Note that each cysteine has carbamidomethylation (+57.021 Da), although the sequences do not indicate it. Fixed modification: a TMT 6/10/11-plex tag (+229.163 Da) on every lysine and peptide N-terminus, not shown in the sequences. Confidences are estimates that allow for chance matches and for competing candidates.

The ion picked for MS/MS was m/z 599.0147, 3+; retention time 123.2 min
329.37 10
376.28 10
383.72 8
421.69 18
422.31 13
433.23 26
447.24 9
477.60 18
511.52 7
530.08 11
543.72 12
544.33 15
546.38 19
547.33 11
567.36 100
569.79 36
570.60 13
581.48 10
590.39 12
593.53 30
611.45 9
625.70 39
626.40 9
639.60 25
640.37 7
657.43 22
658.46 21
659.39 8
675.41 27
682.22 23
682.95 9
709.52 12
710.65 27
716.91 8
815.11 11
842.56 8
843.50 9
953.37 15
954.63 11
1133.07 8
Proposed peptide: TLFHNPFYIGK
Chance of being right: 0.98
Modifications: only the fixed ones | Molecular formula: C82[13C]8H133N17[15N]2O19 | Calculated monoisotopic mass: 1794.0234 Da | Error: -0.6 ppm | Intensity explained: 33% | Backbone bonds with an ion: 5 of 10 | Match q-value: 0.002 | Protein match: Myotubularin-related protein 10 (MTMR10, Q9NXD2) | Location: 550-560 | Taxon: Homo sapiens | Stretches of unproven order: T1-N5, P6-F7
What each peak is:
y(1) 376.28
y(2) 433.23
y(3) 546.38
y(4) 709.52
y(6) 953.37
y(6)^2 477.60
b(5) 842.56
b(5)^2 421.69
b(7)^2 543.72
b(8)^2 625.70
b(9)^2 682.22
b(10)^2 710.65

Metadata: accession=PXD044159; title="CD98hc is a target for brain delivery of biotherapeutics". This sample is of Homo sapiens origin. Cleaved with trypsin. Instrument: Orbitrap Fusion, CID. MS2 resolution: low (0.5 m/z tolerance).